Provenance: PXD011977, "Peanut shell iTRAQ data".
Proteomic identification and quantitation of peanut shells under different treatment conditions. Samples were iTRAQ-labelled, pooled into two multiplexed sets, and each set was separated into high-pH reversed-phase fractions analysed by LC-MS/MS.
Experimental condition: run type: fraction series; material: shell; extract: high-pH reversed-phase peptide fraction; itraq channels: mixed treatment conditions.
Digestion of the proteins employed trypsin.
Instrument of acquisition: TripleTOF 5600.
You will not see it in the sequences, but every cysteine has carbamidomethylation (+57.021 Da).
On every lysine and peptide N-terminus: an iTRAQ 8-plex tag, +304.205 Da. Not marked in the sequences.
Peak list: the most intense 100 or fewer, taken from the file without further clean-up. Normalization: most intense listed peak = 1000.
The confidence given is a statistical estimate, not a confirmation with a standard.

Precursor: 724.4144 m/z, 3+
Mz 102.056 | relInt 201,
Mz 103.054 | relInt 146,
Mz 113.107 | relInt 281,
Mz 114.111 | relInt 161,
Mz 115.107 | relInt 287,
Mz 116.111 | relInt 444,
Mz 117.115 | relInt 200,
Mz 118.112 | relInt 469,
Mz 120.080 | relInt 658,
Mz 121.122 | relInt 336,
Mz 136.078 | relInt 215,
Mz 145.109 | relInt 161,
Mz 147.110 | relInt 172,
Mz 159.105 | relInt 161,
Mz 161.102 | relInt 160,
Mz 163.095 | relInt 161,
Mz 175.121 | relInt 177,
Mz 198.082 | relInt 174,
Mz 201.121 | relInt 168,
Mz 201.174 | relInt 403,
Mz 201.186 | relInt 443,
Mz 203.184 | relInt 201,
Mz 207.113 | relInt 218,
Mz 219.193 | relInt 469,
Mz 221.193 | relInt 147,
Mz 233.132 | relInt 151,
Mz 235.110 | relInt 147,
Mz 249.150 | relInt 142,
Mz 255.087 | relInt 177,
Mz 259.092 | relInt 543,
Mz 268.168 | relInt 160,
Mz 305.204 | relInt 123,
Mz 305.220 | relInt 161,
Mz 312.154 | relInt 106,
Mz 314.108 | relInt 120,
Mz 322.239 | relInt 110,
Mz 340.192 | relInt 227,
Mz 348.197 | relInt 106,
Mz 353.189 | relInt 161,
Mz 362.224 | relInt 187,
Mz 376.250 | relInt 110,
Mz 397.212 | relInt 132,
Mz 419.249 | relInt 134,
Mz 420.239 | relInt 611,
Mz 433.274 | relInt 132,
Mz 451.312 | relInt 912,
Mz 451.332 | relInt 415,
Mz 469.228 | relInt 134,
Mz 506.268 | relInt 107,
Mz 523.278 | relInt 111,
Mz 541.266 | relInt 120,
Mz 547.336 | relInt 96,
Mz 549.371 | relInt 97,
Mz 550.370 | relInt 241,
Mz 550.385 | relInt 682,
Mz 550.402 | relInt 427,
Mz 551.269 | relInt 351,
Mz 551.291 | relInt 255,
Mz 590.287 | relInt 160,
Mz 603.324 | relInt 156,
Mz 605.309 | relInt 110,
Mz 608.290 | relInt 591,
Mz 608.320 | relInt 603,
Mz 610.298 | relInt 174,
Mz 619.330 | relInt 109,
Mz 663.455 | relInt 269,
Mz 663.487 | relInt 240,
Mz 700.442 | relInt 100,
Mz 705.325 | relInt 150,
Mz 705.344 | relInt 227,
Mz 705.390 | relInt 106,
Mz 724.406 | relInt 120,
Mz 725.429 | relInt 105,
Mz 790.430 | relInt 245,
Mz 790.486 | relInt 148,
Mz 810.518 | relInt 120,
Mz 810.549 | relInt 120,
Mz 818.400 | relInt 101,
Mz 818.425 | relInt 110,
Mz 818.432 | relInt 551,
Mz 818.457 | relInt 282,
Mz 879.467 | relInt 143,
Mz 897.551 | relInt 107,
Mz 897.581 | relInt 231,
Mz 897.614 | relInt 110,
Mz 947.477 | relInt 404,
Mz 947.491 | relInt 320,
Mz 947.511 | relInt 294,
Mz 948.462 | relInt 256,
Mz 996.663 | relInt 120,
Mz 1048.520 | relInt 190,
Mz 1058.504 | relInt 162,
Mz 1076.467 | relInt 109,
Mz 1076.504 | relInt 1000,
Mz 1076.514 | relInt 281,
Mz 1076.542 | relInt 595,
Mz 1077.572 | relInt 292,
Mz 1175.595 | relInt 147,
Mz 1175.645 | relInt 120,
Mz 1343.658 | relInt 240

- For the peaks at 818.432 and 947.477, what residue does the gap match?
  Peak-to-peak difference 129.045; matches glutamate (E), residue mass 129.043.

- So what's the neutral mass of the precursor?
  Multiplying (m/z − 1.00728) by 3 gives a neutral mass of 2170.221 Da.

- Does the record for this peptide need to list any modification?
  No, there is none to report.

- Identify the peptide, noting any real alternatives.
  DMGPLEEVVSFLVK, 99%

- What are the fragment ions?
  102.056 -> imm. E; 113.107 -> reporter ion; 114.111 -> reporter ion; 115.107 -> reporter ion; 116.111 -> reporter ion; 117.115 -> reporter ion; 118.112 -> reporter ion; 121.122 -> reporter ion; 420.239 -> b1; 451.312 -> y1; 469.228 -> internal PLEE; 523.278 -> a2; 550.385 -> y2; 551.291 -> b2; 590.287 -> b3-18; 608.290 -> b3; 705.344 -> b4; 810.549 -> y4; 818.432 -> b5; 897.581 -> y5; 947.477 -> b6; 1048.520 -> a7; 1058.504 -> b7-18; 1076.514 -> b7; 1175.595 -> b8; 1343.658 -> b10-18

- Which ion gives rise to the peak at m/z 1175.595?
  m/z 1175.595: b8, the first 8 residues (DMGPLEEV), charge 1+.